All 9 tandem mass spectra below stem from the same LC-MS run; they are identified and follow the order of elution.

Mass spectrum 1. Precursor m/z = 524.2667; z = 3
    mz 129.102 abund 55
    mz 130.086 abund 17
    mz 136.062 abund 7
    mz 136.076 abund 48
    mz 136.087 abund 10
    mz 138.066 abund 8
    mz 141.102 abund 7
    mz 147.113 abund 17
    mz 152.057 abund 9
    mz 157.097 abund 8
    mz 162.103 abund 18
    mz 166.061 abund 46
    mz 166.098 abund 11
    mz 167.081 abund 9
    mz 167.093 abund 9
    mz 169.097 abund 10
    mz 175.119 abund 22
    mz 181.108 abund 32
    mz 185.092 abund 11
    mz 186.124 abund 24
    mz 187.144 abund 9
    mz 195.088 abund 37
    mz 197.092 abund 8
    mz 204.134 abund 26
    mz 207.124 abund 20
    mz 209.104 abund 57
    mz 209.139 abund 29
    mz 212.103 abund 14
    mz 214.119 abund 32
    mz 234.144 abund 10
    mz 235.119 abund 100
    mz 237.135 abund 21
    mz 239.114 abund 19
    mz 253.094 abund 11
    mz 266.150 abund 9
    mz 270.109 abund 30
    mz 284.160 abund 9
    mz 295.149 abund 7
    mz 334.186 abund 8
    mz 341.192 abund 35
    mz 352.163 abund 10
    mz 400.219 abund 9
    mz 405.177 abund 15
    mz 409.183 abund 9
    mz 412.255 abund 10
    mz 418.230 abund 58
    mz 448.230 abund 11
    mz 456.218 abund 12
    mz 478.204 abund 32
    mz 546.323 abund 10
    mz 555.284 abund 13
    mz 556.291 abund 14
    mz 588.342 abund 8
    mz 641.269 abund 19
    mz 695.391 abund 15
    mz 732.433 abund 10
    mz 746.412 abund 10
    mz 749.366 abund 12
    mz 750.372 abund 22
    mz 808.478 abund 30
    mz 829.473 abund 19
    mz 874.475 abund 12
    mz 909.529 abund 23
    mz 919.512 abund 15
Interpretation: HAPGDYTPSVKPSSK (almost certain, 99%)
Ions assigned: 129.102: y1-H2O, 130.086: y1-NH3, 136.076: Y immonium, 147.113: y1, 181.108: a2, 209.104: b2, 234.144: y2, 266.150: internal-PSV-H2O, 270.109: internal-PGD, 284.160: internal-PSV, 400.219: y4-H2O, 412.255: internal-PSVK, 418.230: y4, 478.204: b5, 546.323: y5, 641.269: b6, 732.433: y7, 829.473: y8

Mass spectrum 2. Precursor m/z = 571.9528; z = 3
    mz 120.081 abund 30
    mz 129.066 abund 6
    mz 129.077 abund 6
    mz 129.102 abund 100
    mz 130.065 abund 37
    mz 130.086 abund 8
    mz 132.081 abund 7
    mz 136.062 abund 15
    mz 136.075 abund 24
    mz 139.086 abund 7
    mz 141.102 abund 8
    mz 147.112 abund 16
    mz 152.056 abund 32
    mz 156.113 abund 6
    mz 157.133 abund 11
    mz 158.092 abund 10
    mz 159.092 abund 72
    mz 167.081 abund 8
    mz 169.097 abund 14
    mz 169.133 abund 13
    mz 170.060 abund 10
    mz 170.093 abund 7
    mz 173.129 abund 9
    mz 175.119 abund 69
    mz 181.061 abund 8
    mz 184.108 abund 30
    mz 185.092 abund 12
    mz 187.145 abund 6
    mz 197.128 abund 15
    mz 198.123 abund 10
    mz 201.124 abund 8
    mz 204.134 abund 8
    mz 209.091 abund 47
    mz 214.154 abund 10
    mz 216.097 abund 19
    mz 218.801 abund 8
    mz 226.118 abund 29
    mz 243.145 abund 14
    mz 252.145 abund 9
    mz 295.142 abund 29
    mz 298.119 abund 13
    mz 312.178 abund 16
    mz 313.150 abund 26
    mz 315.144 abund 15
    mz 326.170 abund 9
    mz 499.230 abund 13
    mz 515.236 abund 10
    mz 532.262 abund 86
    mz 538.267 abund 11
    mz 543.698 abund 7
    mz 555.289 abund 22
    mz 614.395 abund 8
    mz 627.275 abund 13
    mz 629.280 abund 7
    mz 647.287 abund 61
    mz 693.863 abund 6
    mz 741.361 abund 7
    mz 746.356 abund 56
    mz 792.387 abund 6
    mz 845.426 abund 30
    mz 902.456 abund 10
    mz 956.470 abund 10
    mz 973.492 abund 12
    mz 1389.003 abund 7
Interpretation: NKPSQWQVVDGYHR (almost certain, 98%)
Ions assigned: 136.075: Y immonium, 158.092: y1-NH3, 159.092: W immonium, 167.081: internal-PS-H2O, 175.119: y1, 185.092: internal-PS, 216.097: internal-SQ, 226.118: b2-NH3, 243.145: b2, 295.142: internal-PSQ-H2O, 312.178: y2, 313.150: internal-PSQ, 315.144: y5-H2O++, 499.230: internal-PSQW, 515.236: y4-NH3, 532.262: y4, 538.267: b5-NH3, 555.289: b5, 629.280: y5-H2O, 647.287: y5, 741.361: b6, 746.356: y6, 845.426: y7, 973.492: y8

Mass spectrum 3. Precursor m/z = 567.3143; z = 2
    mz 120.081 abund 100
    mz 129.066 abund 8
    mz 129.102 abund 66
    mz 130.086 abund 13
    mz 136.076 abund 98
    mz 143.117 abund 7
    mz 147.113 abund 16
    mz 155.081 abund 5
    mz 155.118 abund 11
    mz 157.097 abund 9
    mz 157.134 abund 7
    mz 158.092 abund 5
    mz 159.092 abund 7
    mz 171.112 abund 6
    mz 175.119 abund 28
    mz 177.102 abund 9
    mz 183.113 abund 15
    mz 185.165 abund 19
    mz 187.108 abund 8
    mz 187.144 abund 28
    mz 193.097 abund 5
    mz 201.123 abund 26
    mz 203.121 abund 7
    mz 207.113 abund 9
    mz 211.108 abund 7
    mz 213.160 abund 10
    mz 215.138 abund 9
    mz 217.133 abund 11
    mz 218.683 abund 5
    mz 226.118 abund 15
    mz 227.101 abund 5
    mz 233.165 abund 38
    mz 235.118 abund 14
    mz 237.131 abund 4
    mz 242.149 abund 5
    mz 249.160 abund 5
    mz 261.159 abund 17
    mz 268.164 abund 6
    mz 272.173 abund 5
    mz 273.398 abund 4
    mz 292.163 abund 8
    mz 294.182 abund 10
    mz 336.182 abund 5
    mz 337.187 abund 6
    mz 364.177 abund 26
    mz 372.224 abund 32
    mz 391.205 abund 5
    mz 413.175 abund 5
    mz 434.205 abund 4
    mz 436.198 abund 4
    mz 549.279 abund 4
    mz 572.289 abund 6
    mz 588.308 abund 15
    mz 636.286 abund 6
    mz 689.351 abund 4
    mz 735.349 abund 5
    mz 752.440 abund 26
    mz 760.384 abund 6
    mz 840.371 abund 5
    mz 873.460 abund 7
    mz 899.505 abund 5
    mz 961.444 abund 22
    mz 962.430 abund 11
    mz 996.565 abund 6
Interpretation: FLLATTDPQK (almost certain, 99%)
Ions assigned: 120.081: F immonium, 129.102: y1-H2O, 130.086: y1-NH3, 147.113: y1, 233.165: a2, 261.159: b2, 372.224: y3, 689.351: y6, 760.384: y7, 873.460: y8
Likely interfering peptide: VLAYYKPEGELC(+57.02)TR, charge 3, m/z 566.96; its peaks: 175.119: y1, 213.160: b2, 436.198: y3, 549.279: y4, 735.349: y6, 961.444: y8

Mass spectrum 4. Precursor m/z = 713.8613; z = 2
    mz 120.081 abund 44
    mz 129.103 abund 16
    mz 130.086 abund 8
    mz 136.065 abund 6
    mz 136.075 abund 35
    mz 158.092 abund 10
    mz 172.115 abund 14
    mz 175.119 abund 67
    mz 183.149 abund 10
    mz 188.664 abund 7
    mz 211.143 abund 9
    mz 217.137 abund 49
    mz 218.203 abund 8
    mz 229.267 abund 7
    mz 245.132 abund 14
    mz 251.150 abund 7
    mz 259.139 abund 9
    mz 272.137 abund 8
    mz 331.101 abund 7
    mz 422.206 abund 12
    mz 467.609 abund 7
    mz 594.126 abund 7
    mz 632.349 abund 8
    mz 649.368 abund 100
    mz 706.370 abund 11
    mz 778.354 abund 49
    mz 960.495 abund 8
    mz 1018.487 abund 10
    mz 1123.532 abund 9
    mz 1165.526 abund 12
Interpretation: MLFDRDPIYTR (highly likely, 90%)
Ions assigned: 120.081: F immonium, 136.075: Y immonium, 158.092: y1-NH3, 175.119: y1, 183.149: internal-PI-CO, 211.143: internal-PI, 217.137: a2, 245.132: b2, 259.139: y2-NH3, 272.137: internal-DR, 422.206: y3-NH3, 632.349: y5-NH3, 649.368: y5, 778.354: b6, 1018.487: y8-NH3

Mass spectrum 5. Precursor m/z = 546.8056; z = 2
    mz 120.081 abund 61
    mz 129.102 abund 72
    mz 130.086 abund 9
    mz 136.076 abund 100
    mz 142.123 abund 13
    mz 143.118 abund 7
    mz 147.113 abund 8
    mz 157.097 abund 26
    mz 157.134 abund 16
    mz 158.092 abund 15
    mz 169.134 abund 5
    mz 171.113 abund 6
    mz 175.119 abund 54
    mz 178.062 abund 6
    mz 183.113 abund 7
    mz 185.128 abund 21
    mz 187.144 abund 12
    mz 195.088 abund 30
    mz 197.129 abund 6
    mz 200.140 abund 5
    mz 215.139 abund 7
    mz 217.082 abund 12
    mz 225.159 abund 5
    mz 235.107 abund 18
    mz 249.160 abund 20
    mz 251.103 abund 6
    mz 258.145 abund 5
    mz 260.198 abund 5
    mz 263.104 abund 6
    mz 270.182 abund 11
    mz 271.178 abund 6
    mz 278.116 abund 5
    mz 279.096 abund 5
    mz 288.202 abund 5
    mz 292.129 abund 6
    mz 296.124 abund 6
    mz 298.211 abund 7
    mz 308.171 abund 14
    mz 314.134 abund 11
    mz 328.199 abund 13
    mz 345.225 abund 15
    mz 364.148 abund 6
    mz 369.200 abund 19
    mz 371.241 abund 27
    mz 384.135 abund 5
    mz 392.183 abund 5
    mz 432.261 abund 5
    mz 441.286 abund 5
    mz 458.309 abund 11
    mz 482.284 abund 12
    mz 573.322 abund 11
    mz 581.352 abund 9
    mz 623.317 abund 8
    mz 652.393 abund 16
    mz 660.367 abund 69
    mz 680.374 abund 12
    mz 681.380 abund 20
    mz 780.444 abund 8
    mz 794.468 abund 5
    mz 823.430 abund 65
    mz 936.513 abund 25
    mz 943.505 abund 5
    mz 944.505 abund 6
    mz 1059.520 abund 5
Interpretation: GVLYDSLGLR (almost certain, 99%)
Ions assigned: 129.102: a2, 136.076: Y immonium, 143.118: internal-LG-CO, 157.097: b2, 158.092: y1-NH3, 171.113: internal-LG, 175.119: y1, 251.103: internal-YD-CO, 258.145: internal-SLG, 270.182: b3, 271.178: y2-NH3, 279.096: internal-YD, 288.202: y2, 328.199: y3-NH3, 345.225: y3, 392.183: internal-LYD, 441.286: y4-NH3, 458.309: y4, 660.367: y6, 823.430: y7, 936.513: y8
Likely interfering peptide: ITDFTDYQAVIGHR, charge 3, m/z 545.94; its peaks: 215.139: b2, 369.200: y3, 482.284: y4, 581.352: y5, 652.393: y6, 780.444: y7, 943.505: y8

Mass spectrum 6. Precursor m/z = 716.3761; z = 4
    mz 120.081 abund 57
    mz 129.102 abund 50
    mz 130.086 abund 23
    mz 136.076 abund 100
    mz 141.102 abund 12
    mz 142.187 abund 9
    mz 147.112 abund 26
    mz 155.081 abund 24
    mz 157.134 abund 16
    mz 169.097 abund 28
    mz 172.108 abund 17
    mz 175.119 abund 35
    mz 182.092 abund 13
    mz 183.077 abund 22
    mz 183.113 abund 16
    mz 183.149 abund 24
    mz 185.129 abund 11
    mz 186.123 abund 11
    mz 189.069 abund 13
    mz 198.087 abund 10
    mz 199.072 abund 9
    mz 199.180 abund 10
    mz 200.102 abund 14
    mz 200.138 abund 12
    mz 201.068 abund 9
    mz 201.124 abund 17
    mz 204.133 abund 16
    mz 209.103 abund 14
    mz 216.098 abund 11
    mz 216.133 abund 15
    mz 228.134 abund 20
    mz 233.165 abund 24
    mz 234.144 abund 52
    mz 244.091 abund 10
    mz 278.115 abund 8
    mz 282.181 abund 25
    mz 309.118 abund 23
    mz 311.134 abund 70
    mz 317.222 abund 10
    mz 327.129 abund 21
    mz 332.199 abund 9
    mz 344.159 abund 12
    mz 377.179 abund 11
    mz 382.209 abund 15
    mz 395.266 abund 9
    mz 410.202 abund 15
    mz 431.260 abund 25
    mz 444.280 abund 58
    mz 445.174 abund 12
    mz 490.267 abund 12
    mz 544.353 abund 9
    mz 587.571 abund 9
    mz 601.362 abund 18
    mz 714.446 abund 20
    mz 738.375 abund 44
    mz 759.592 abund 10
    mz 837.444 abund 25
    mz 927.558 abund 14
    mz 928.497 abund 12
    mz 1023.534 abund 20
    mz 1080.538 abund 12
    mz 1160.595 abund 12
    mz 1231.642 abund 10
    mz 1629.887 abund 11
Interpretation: QAQVVM(+15.99)HDQAPALIIAHSTVYEPISK (highly likely, 90%)
Ions assigned: 129.102: y1-H2O, 130.086: y1-NH3, 136.076: Y immonium, 147.112: y1, 172.108: a2, 182.092: b2-H2O, 183.077: b2-NH3, 200.102: b2, 216.133: y2-H2O, 234.144: y2, 282.181: internal-PAL, 311.134: b3-NH3, 395.266: internal-PALI, 410.202: b4-NH3, 444.280: y4, 1023.534: y9, 1160.595: y10

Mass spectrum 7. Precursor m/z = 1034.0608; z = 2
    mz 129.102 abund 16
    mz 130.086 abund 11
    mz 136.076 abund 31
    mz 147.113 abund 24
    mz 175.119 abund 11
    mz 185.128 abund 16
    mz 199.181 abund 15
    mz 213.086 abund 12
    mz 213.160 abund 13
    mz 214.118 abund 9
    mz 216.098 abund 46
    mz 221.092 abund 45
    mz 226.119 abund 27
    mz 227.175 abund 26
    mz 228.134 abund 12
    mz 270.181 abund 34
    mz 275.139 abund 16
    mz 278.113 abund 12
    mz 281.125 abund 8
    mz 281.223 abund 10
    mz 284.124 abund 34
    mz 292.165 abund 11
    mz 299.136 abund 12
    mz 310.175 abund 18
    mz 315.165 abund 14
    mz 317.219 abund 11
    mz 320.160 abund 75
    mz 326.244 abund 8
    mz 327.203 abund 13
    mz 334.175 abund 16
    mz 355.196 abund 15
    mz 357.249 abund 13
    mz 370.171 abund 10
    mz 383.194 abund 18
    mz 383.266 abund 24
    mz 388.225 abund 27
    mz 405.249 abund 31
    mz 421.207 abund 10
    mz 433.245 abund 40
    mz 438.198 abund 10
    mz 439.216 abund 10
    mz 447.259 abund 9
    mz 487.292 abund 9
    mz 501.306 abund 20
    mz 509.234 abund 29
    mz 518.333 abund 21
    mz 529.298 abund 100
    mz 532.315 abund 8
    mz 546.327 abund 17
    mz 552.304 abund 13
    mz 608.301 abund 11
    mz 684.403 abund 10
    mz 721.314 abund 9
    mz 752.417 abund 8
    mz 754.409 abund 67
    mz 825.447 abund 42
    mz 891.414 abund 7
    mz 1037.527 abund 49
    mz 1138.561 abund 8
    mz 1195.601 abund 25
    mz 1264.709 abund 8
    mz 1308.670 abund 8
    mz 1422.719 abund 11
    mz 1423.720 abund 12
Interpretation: YGVLLVNLGTPDAPQPDAVK (almost certain, 99%)
Ions assigned: 129.102: y1-H2O, 130.086: y1-NH3, 136.076: Y immonium, 147.113: y1, 199.181: internal-LL-CO, 213.086: internal-PD, 213.160: internal-VL, 214.118: internal-VN, 221.092: b2, 226.119: internal-PQ, 227.175: internal-LL, 228.134: internal-NL, 270.181: internal-GVL, 284.124: internal-PDA, 292.165: a3, 317.219: y3, 320.160: b3, 326.244: internal-VLL, 327.203: internal-LVN, 383.194: internal-PDAV, 383.266: internal-GVLL, 405.249: a4, 433.245: b4, 438.198: internal-PQPD, 509.234: internal-PDAPQ, 518.333: a5, 529.298: y5, 546.327: b5, 608.301: internal-PQPDAV, 754.409: y7, 825.447: y8, 1037.527: y10, 1195.601: y12, 1308.670: y13, 1422.719: y14, 1423.720: y14 isotope

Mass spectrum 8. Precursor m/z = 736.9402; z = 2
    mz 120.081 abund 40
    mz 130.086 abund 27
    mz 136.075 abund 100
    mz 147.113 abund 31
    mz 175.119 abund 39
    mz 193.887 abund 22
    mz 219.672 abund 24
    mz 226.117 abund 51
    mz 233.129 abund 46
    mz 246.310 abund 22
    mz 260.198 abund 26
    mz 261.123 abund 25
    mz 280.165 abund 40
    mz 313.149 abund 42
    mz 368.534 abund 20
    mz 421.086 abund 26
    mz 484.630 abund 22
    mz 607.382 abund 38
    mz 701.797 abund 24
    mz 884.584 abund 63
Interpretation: YPQSLPISLLTIK (highly likely, 90%)
Ions assigned: 130.086: y1-NH3, 136.075: Y immonium, 147.113: y1, 226.117: internal-PQ, 233.129: a2, 260.198: y2, 261.123: b2, 313.149: internal-PQS, 884.584: y8

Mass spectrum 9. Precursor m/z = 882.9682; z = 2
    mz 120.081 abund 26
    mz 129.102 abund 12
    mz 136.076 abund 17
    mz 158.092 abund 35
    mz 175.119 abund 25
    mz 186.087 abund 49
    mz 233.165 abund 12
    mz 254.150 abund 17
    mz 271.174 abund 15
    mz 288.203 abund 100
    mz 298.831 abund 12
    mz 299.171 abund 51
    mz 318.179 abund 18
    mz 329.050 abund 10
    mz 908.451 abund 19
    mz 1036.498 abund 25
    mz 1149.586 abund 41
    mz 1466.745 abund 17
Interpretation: NALFGIIQGGVYEDLR (highly likely, 90%)
Ions assigned: 120.081: F immonium, 136.076: Y immonium, 158.092: a2, 175.119: y1, 186.087: b2, 271.174: a3, 288.203: y2, 299.171: b3, 318.179: internal-LFG, 908.451: y8, 1036.498: y9, 1149.586: y10, 1466.745: y13

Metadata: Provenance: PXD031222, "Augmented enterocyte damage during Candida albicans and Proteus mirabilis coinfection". The study covers Candida albicans and Proteus mirabilis HI4320. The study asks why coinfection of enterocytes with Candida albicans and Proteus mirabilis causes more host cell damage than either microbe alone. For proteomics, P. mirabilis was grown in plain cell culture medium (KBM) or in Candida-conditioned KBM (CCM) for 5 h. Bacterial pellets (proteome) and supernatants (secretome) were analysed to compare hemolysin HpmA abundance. Pellets were bead-beaten in SDS lysis buffer; supernatants were concentrated on C4 SPE. Proteins were reduced, alkylated, acetone-precipitated and digested with trypsin/LysC. Nano-LC on a 50 cm C18 column, positive ESI, Q Exactive HF data-dependent Top15 HCD, label-free. The sample: strain: HI4320; medium: KBM cell culture medium; treatment: none (unconditioned medium); time: 5 h. Enzymatic digestion was performed using trypsin. Tandem mass spectra were obtained on Q Exactive HF.